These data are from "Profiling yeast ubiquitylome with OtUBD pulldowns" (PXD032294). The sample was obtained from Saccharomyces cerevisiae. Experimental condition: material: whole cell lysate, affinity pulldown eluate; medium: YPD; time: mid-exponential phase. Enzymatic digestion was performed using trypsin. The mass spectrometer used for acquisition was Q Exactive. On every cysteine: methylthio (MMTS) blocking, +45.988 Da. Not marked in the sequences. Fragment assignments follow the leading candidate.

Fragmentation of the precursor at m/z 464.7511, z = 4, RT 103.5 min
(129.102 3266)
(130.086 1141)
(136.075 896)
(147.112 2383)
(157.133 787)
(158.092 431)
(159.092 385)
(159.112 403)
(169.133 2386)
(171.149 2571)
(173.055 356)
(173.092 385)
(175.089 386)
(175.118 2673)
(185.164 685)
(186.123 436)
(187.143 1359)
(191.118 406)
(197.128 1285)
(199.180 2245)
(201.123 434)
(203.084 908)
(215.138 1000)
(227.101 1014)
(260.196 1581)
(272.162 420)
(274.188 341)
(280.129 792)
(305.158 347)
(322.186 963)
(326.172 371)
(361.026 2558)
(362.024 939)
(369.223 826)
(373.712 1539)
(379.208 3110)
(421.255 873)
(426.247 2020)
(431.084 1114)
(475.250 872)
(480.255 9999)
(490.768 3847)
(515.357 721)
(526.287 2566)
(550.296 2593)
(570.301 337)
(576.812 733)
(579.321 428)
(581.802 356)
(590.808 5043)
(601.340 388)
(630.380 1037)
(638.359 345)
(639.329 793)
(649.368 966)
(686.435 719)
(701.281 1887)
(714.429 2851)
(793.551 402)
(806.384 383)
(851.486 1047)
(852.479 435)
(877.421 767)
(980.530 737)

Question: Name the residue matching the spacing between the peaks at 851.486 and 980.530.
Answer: Delta = 129.044; match: glutamate (E) (residue mass 129.043).

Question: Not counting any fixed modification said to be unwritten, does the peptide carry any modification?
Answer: No modification to report.

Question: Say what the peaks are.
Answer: [(175.118, "y1 +R"), (322.186, "y2 +F"), (379.208, "y3 +G"), (480.255, "y4 +T"), (579.321, "y5 +V"), (601.340, "b5"), (714.429, "b6 +L"), (851.486, "b7 +H"), (426.247, "b7++"), (980.530, "b8 +E"), (490.768, "b8++"), (526.287, "b9++ +A"), (590.808, "b10++ +E"), (639.329, "b11++ +P"), (158.092, "y1-NH3"), (305.158, "y2-NH3"), (581.802, "b10-H2O++"), (686.435, "a6"), (169.133, "internal PV-CO"), (197.128, "internal PV"), (201.123, "internal LS"), (227.101, "internal EP"), (326.172, "internal EPV")]

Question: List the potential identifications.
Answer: RPFLSLHEAEPVTGFR, high

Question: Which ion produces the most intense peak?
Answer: m/z 480.255 is y4: the last 4 residues (TGFR), charge 1+.

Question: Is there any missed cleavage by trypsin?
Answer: Missed cleavages: none.

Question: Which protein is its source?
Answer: RNA exonuclease NGL2 (NGL2, Q03264), residues 96 to 111.

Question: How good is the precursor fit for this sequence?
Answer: From the calculated m/z, 464.7508, an error of +0.7 ppm follows.